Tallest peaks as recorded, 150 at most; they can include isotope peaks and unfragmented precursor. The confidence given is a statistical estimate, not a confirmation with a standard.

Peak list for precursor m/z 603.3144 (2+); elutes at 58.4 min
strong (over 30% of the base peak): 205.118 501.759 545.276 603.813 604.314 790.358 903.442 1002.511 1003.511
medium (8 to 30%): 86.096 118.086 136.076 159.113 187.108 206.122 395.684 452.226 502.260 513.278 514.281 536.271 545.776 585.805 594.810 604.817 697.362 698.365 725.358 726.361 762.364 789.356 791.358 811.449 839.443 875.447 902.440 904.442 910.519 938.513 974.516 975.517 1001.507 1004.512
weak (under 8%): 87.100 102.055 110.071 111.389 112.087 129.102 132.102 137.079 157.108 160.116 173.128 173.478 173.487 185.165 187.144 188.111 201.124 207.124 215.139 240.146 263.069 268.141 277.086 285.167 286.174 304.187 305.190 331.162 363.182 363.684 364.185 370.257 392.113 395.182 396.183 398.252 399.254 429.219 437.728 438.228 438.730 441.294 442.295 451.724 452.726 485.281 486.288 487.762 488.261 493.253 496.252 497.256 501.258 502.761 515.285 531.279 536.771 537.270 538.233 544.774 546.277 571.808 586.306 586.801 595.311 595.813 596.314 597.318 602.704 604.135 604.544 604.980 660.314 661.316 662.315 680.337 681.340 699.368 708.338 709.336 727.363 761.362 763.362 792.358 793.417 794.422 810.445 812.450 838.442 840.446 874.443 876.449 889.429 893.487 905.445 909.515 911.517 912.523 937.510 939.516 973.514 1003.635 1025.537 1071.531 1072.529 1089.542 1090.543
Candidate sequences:
1. RQLDM(ox)ELVSV, near certain, 99%
Molecular formula: C50H88N14O18S | Calculated monoisotopic mass: 1204.6122 Da | Matched intensity: 40% | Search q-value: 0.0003 | Organism: Homo sapiens | Neutral mass: 1204.614 Da
Labelled peaks:
  118.086 y1
  205.118 y2
  304.187 y3
  285.167 b2
  398.252 b3
  513.278 b4
  660.314 b5
  789.356 b6
  395.182 b6++
  902.440 b7
  451.724 b7++
  1001.507 b8
  501.258 b8++
  544.774 b9++
  187.108 y2-H2O
  286.174 y3-H2O
  790.358 y7-H2O
  903.442 y8-H2O
  268.141 b2-NH3
  496.252 b4-NH3
  596.314 b5-CH4SO
  725.358 b6-CH4SO
  838.442 b7-CH4SO
  937.510 b8-CH4SO
  370.257 a3
  485.281 a4
  761.362 a6
  874.443 a7
  973.514 a8
  263.069 internal DM(ox)
  277.086 internal M(ox)E
  392.113 internal DM(ox)E
  86.096 L/I immonium
  102.055 E immonium
  112.087 R-NH3 immonium
  87.100 L/I immonium 13C
  188.111 y2-H2O 13C
  206.122 y2 13C
  207.124 y2 13C2
  305.190 y3 13C
  514.281 b4 13C
  515.285 b4 13C2
  597.318 b5-CH4SO 13C
  791.358 y7-H2O 13C
  792.358 y7-H2O 13C2
  904.442 y8-H2O 13C
  905.445 y8-H2O 13C2

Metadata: The sample material stems from Homo sapiens. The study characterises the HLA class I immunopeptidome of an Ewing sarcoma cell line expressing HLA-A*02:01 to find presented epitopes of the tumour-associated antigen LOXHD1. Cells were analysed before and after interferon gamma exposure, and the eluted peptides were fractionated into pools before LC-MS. Sample details: run type: fraction series; strain: SK-N-MC expressing HLA-A*02:01; material: cells; health: Ewing sarcoma; treatment: interferon gamma; dose: 100 IU/mL; time: 24 h; extract: HLA class I peptides (bb7.2 immunoprecipitation); fraction: 3. No protease digestion was performed before the peptides were measured. The mass spectrometer used was Orbitrap Fusion, with HCD as the fragmentation method.